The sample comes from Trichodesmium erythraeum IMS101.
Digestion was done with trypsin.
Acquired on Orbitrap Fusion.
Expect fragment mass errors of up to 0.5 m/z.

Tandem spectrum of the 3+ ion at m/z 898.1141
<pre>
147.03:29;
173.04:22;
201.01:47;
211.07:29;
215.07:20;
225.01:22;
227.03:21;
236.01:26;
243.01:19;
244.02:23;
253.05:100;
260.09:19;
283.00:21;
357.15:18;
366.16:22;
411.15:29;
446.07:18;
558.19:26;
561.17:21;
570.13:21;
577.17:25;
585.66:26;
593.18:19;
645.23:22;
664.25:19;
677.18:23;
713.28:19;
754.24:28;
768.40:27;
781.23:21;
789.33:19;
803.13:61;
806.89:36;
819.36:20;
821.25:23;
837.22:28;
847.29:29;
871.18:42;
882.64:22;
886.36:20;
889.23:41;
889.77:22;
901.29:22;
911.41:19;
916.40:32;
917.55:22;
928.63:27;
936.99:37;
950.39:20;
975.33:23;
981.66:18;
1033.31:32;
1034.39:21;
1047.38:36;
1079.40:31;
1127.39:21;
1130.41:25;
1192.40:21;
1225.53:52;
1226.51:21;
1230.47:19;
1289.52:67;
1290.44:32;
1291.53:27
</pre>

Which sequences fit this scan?
DHPNDLELVHEYDQAPALEFVIK [99%]

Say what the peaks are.
y1 = 147.03, a2 = 225.01, y2-NH3 = 243.01, b2 = 253.05, y2 = 260.09, b7^2 = 411.15, b4-H2O = 446.07, y10^2 = 558.19, b5-H2O = 561.17, b10^2 = 585.66, b15^3 = 593.18, a6 = 664.25, b13^2 = 789.33, y7 = 819.36, b7 = 821.25, b15^2 = 889.23, y8 = 916.40, y8+i = 917.55, y16^2 or b16^2 = 936.99, b9 = 1033.31, b9+i = 1034.39, y11 = 1230.47, y22^2 = 1289.52

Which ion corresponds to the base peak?
The m/z 253.05 peak is b2, meaning the first 2 residues (DH), charge 1+.

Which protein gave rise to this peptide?
PBS lyase HEAT-like repeat (Tery_0990, Q117F4), residues 257 to 279.

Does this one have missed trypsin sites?
No site was missed.